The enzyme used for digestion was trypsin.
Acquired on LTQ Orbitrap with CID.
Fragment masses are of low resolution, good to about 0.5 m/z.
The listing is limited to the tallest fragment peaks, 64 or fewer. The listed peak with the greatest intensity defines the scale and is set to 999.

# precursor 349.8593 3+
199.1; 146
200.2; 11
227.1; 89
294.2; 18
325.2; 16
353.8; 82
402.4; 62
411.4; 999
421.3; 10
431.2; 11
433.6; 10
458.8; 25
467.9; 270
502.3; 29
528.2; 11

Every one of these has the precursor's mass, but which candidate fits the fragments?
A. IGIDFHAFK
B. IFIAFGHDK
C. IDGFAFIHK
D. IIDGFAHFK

D fits best.

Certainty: very strong
Explained peaks: 502.3 y4, 353.8 y6 2+, 411.4 y7 2+, 467.9 y8 2+, 227.1 b2, 402.4 y7-H2O 2+, 458.8 y8-H2O 2+, 199.1 a2